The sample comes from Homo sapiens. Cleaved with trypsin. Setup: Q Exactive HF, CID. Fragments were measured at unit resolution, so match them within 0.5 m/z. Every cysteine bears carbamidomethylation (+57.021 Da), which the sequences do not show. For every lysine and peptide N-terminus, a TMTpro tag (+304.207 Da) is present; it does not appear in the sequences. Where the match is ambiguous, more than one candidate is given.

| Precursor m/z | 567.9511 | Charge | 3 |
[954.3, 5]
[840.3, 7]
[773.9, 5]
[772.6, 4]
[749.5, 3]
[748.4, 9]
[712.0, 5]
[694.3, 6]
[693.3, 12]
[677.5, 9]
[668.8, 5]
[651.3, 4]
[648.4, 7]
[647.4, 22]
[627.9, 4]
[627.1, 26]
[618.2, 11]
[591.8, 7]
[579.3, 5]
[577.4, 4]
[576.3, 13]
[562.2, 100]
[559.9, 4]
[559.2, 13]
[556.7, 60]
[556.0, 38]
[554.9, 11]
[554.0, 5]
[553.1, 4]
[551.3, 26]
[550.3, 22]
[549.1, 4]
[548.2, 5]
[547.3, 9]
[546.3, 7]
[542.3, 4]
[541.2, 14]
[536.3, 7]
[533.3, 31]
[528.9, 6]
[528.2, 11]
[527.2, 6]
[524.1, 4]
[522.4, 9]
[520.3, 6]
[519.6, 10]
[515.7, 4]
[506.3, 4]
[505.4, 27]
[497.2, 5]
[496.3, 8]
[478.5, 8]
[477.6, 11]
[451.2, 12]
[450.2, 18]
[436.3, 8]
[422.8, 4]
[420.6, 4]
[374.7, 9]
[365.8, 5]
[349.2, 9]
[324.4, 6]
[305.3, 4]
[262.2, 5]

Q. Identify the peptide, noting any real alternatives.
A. TVAATNM[+15.9949]NETSSR
Estimated confidence: near certain

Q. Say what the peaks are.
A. y2 = 262.2; y3 = 349.2; b5++ = 374.7; y7++ = 420.6; y4 = 450.2; y8++ = 477.6; b7-H2O++ = 496.3; b2 or b7++ = 505.4; y9++ = 528.2; y10-H2O++ = 554.9; b3 = 576.3; b3 iso1 = 577.4; y5 = 579.3; b9++ = 627.1; b4 = 647.4; b4 iso1 = 648.4; b10++ = 677.5; y6 = 693.3; y6 iso1 = 694.3; b5 = 748.4; b5 iso1 = 749.5; y7 = 840.3; y8 = 954.3

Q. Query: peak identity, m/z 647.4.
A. Ion: b4. m/z: 647.4. Corresponds to the first 4 residues (TVAA), charge 1+.

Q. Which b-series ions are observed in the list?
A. b3, b4, b5, b9 and b10.

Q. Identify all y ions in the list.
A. y2, y3, y4, y5, y6, y7, y8 and y9.